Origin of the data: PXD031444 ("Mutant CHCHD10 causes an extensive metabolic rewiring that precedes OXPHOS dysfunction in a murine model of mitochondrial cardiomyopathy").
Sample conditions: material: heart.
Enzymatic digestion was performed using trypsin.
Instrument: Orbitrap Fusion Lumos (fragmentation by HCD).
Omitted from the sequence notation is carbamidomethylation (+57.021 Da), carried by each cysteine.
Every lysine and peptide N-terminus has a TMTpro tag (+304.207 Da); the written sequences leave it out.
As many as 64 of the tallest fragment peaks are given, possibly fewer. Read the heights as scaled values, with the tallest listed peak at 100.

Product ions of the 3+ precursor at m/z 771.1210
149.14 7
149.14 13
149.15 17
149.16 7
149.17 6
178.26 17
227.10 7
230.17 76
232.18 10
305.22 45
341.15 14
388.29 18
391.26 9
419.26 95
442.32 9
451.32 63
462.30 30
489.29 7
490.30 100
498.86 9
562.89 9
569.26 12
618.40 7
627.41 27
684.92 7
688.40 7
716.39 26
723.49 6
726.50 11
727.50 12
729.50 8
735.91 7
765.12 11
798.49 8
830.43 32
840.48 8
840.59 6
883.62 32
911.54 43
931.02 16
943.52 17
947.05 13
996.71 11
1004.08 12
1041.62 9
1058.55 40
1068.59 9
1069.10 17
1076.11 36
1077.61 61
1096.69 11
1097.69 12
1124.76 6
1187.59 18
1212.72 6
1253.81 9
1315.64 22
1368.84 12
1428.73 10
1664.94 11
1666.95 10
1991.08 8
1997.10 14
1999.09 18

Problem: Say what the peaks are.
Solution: y1+ +K (451.32), y2+ +K (883.62), y2++ (442.32), y3+ +I (996.71), y3++ (498.86), y4+ +Q (1124.76), y4++ (562.89), y5+ +E (1253.81), y5++ (627.41), y6+ +D (1368.84), y6++ (684.92), y8++ +NL (798.49), y10++ +PE (911.54), y11++ +A (947.05), b1+ +N (419.26), b2+ +A (490.30), b4+ +PE (716.39), b5+ +N (830.43), b6+ +L (943.52), b7+ +D (1058.55), b8+ +E (1187.59), b9+ +Q (1315.64), b10+ +I (1428.73), b11++ +K (931.02), y5-H2O++ (618.40), a1+ (391.26), a2+ (462.30), a4+ (688.40), prec-H2O+++ (765.12), PE internal (227.10), PEN internal (341.15), PENLD internal (569.26), intact tag (305.22)

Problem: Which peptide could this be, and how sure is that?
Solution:
* NAPENLDEQIKK, probability 99%

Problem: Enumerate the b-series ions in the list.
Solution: b1, b2, b4, b5, b6, b7, b8, b9, b10 and b11.

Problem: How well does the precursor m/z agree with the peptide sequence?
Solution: Calculated m/z: 771.1194; error: +2.0 ppm.